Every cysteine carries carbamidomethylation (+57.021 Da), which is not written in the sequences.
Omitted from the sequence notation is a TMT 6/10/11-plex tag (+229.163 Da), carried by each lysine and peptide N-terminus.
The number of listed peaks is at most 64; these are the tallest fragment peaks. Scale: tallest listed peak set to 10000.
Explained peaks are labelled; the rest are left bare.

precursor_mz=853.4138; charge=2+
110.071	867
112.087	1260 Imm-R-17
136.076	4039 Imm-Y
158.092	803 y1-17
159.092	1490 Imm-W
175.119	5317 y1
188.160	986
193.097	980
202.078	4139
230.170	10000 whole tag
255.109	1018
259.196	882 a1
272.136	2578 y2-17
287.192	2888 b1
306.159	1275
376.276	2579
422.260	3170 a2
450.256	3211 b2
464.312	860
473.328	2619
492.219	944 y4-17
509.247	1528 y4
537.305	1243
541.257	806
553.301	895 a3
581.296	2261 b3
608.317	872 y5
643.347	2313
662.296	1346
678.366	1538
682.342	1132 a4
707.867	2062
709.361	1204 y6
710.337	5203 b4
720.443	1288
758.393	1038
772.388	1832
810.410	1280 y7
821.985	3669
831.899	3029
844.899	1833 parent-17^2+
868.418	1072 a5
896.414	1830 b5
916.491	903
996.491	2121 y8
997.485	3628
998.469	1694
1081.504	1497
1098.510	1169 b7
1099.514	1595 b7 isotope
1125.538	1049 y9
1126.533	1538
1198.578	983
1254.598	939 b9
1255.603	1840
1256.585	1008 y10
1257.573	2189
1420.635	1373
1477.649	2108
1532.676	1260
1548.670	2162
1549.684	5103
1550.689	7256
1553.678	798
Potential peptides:
1. GYMEWTTVGYNR, probability 99%
Molecular formula: C74[13C]4H113N18[15N]O22S
Calculated monoisotopic mass: 1704.8133 Da
Mass error: -0.1 ppm
Bond coverage: 10 of 11

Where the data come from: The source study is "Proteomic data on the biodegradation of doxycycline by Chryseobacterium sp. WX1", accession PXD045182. The sample derives from Chryseobacterium sp. P567. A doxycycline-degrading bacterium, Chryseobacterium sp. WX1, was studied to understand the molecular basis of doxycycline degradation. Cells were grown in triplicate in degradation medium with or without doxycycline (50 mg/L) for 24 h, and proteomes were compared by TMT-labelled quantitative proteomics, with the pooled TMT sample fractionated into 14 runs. Sample conditions: strain: WX1; material: cells; time: 24 h; medium: doxycycline degradation medium. Enzyme used for proteolysis: trypsin. Instrument: Orbitrap Exploris 480; fragmentation: HCD.